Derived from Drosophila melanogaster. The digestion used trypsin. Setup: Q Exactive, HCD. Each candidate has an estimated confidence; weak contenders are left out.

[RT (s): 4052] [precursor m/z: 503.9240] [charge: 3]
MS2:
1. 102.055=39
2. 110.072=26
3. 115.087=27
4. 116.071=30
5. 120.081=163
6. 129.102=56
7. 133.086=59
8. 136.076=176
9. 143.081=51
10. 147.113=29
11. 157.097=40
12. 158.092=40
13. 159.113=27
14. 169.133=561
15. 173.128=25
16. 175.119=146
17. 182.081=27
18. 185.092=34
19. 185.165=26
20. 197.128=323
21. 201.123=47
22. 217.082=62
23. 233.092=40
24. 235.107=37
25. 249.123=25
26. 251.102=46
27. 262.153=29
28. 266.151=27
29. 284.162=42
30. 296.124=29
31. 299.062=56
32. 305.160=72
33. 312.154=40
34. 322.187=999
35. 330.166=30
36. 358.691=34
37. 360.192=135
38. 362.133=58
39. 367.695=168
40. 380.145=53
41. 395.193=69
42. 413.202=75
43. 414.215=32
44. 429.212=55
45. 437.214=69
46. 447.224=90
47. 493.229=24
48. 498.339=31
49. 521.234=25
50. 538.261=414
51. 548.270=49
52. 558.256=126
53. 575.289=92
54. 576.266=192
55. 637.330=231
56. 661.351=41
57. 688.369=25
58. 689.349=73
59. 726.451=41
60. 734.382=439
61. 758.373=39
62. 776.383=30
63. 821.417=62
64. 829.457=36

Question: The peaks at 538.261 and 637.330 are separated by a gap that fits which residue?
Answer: A gap of 99.069 fits valine (V), residue mass 99.068.

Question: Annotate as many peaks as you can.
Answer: 175.119 -> y1, 322.187 -> y2, 437.214 -> y3, 538.261 -> y4, 637.330 -> y5, 734.382 -> y6, 367.695 -> y6++, 821.417 -> y7, 197.128 -> b2, 360.192 -> b3, 447.224 -> b4, 576.266 -> b5, 689.349 -> b6, 776.383 -> b7, 158.092 -> y1-NH3, 305.160 -> y2-NH3, 521.234 -> y4-NH3, 358.691 -> y6-H2O++, 429.212 -> b4-H2O, 558.256 -> b5-H2O, 758.373 -> b7-H2O, 169.133 -> a2, 548.270 -> a5, 661.351 -> a6, 157.097 -> int. SP-CO, 173.128 -> int. LS-CO, 185.092 -> int. SP, 201.123 -> int. LS, 217.082 -> int. SE, 233.092 -> int. YS-H2O, 251.102 -> int. YS, 266.151 -> int. SPV-H2O, 284.162 -> int. SPV, 312.154 -> int. SEL-H2O, 330.166 -> int. SEL, 362.133 -> int. YSE-H2O, 380.145 -> int. YSE, 413.202 -> int. PVTD, 493.229 -> int. YSEL, 102.055 -> Imm-E, 120.081 -> Imm-F, 136.076 -> Imm-Y

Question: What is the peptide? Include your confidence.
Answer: PVYSELSPVTDFR
Confidence: confident

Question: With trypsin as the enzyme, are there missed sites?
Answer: None were missed.

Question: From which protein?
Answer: Splicing factor U2af 38 kDa subunit (U2af38, Q94535), residues 141 to 153.

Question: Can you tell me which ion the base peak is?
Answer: m/z 322.187 is y2: the last 2 residues (FR), charge 1+.

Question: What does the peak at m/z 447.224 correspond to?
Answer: That's b4 at m/z 447.224, in other words the first 4 residues (PVYS), charge 1+.